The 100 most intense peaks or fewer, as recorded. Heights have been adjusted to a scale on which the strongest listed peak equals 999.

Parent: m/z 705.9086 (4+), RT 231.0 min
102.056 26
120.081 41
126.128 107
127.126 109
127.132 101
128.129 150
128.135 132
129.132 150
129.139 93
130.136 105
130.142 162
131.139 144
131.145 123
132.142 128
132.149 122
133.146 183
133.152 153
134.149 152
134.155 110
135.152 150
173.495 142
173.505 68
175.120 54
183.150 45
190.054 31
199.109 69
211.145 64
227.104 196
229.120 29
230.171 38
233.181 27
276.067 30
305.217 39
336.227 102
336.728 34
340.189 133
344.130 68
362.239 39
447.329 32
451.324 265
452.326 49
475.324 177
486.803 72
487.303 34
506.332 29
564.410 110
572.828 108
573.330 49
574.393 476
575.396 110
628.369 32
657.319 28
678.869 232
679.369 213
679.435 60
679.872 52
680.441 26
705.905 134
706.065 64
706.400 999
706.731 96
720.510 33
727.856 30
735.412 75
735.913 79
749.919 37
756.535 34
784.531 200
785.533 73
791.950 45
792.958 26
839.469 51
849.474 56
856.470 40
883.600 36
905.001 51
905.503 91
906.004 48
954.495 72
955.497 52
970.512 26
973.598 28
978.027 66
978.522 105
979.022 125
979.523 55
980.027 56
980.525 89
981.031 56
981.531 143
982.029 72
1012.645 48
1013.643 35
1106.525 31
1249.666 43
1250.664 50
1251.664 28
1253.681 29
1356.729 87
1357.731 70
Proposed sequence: (+304.21)-GIVPIVEPEILPDGDHDLK(+304.21)R [very high, 99%]
Modifications: a TMTpro tag on the N-terminus and a TMTpro tag on K19 | Elemental formula: C115[13C]14H212N28[15N]4O37 | Calculated mass: 2819.6042 Da | Matched intensity: 56% | Bonds covered: 14 of 19 | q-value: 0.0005 | Neutral mass: 2819.605 Da | Termini: one end was not made by the enzyme | Order not shown by the fragments: P4-I5, P12-D13, G14-D15, H16-D17, L18-K19
Ion assignments:
- imm. E, 102.056
- reporter, 126.128
- reporter, 127.126
- reporter, 127.132
- reporter, 128.129
- reporter, 128.135
- reporter, 129.132
- reporter, 129.139
- reporter, 130.136
- reporter, 130.142
- reporter, 131.139
- reporter, 131.145
- reporter, 132.142
- reporter, 132.149
- reporter, 133.146
- reporter, 133.152
- reporter, 134.149
- reporter, 134.155
- reporter, 135.152
- y1, 175.120
- intact tag, 305.217
- int(PEI), 340.189
- b1, 362.239
- a2, 447.329
- b2, 475.324
- y5(2+), 486.803
- y5(2+)+i, 487.303
- y7(2+), 572.828
- y7(2+)+i, 573.330
- b3, 574.393
- b3+i, 575.396
- y9(2+), 678.869
- y9(2+)+i, 679.369
- y9(2+)+2i, 679.872
- y3, 720.510
- y10(2+), 735.412
- y10(2+)+i, 735.913
- a5, 756.535
- b5, 784.531
- b5+i, 785.533
- y11(2+), 791.950
- y12(2+), 856.470
- b6, 883.600
- y13(2+), 905.001
- y13(2+)+i, 905.503
- y13(2+)+2i, 906.004
- b7, 1012.645
- b7+i, 1013.643
- y9, 1356.729
- y9+i, 1357.731

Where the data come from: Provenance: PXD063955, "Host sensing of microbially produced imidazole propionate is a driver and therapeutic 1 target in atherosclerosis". In terms of species, the sample is from Mus musculus. Enzyme: trypsin. The spectra come from Orbitrap Fusion, and fragmentation was by HCD.